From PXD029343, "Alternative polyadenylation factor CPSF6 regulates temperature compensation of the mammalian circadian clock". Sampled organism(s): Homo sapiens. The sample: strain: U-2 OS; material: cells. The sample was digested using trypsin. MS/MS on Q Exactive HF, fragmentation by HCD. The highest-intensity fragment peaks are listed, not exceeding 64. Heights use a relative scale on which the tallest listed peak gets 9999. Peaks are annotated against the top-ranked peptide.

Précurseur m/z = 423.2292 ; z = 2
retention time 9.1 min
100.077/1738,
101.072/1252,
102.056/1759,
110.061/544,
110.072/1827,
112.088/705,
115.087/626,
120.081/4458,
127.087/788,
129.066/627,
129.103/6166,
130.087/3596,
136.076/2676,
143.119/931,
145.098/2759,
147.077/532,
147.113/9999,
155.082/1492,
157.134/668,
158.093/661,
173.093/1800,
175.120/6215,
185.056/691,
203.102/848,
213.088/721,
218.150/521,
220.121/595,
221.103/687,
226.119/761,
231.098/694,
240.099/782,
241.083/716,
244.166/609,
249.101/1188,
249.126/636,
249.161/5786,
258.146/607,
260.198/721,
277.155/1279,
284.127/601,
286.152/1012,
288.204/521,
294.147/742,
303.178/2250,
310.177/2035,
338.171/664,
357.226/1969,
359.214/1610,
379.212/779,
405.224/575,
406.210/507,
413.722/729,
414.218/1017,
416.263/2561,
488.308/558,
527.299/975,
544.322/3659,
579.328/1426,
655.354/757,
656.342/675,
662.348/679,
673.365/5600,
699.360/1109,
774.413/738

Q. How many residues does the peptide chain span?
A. 7 residues long.

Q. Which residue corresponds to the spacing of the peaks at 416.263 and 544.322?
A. That is a gap of 128.059, so it matches glutamine (Q) (residue mass 128.059).

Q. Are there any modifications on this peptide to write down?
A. No, none to report.

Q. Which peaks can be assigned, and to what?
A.
- y1, 175.12
- y2, 303.18
- y3, 416.26
- y4, 544.32
- y5, 673.37
- y6, 774.41
- b2, 173.09
- y1-NH3, 158.09
- y2-NH3, 286.15
- y4-NH3, 527.30
- y5-H2O, 655.35
- y5-NH3, 656.34
- b2-H2O, 155.08
- b3-H2O, 284.13
- a2, 145.10
- Q immonium, 101.07
- E immonium, 102.06
- R-NH3 immonium, 112.09

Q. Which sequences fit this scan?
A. ATEQLQR
Assignment confidence: firm